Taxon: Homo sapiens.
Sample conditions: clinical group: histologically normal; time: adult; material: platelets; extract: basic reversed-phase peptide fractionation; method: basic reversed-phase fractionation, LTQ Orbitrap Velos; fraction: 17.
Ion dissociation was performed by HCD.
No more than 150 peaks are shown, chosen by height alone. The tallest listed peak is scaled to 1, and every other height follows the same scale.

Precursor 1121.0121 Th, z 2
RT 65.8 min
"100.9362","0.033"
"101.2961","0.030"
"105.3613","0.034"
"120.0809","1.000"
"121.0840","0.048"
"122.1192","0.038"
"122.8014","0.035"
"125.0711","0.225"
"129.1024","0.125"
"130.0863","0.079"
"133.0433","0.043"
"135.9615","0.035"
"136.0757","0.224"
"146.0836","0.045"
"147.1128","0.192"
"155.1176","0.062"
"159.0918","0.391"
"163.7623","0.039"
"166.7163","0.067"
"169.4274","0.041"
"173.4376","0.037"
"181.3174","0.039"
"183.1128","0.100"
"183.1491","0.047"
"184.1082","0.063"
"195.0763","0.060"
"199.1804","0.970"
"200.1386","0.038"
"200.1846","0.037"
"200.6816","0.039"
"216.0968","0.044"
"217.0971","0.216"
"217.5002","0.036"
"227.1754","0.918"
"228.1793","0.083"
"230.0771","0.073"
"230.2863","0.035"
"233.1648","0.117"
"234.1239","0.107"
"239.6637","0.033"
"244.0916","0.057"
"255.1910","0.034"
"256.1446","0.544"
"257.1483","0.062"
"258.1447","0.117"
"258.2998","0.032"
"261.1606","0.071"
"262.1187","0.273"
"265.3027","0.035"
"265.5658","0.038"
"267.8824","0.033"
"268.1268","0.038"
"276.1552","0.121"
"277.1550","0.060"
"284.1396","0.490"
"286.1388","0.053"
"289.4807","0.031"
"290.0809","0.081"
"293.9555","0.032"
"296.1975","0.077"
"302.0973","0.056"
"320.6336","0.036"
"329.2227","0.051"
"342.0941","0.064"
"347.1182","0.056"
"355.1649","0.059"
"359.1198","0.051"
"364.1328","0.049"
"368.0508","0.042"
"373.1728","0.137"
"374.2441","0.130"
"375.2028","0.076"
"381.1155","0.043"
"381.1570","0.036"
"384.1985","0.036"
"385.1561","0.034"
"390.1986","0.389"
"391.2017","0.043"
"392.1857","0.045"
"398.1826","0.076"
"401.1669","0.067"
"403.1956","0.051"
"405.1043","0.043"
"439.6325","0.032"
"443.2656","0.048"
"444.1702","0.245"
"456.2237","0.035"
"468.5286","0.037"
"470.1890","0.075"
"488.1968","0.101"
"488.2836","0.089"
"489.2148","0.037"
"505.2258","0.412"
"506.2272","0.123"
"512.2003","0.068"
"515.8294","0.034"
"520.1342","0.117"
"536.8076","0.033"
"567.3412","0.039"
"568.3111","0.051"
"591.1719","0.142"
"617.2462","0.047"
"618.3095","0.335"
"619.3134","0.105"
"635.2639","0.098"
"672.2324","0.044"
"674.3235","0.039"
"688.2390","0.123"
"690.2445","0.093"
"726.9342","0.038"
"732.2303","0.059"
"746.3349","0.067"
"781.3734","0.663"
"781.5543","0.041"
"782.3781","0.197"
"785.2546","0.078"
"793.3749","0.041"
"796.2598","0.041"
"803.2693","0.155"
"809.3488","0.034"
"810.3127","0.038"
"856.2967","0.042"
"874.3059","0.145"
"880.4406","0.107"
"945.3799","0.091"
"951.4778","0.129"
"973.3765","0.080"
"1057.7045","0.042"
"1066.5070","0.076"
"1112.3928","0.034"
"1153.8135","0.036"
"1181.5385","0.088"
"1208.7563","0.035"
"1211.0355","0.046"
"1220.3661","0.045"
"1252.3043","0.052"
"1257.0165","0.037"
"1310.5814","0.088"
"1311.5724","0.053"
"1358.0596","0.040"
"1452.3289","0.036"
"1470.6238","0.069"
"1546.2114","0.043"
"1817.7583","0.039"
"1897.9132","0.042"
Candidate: ILFNPWC(cam)EDDAVYLDNEK, secure
Mass error: +0.0 ppm | Cleavages seen: 14 of 17
Explained peaks: 147.1128 (y1+ +K) | 276.1552 (y2+ +E) | 390.1986 (y3+ +N) | 505.2258 (y4+ +D) | 618.3095 (y5+ +L) | 781.3734 (y6+ +Y) | 880.4406 (y7+ +V) | 951.4778 (y8+ +A) | 1066.5070 (y9+ +D) | 1181.5385 (y10+ +D) | 1310.5814 (y11+ +E) | 227.1754 (b2+ +IL) | 374.2441 (b3+ +F) | 488.2836 (b4+ +N) | 129.1024 (y1-H2O+) | 130.0863 (y1-NH3+) | 258.1447 (y2-H2O+) | 373.1728 (y3-NH3+) | 488.1968 (y4-NH3+) | 568.3111 (b5-NH3+) | 199.1804 (a2+) | 216.0968 (NE-CO internal) | 230.0771 (DN internal) | 233.1648 (LF-CO internal) | 234.1239 (FN-CO internal) | 244.0916 (NE internal) | 256.1446 (PW-CO internal) | 261.1606 (LF internal) | 262.1187 (FN internal) | 277.1550 (YL internal) | 284.1396 (PW internal) | 286.1388 (DAV internal) | 290.0809 (C(cam)E internal) | 302.0973 (DDA internal) | 347.1182 (WC(cam) internal) | 359.1198 (DNE internal) | 375.2028 (LFN internal) | 398.1826 (NPW internal) | 401.1669 (DDAV internal) | 444.1702 (PWC(cam) internal) | 506.2272 (YLDN internal) | 520.1342 (C(cam)EDD internal) | 688.2390 (PWC(cam)ED internal) | 803.2693 (PWC(cam)EDD internal) | 120.0809 (immonium F) | 133.0433 (immonium C(cam)) | 136.0757 (immonium Y) | 159.0918 (immonium W) | 121.0840 (immonium F 13C) | 200.1846 (a2+ 13C) | 228.1793 (b2+ 13C) | 257.1483 (PW-CO internal 13C) | 391.2017 (y3+ 13C) | 619.3134 (y5+ 13C) | 782.3781 (y6+ 13C)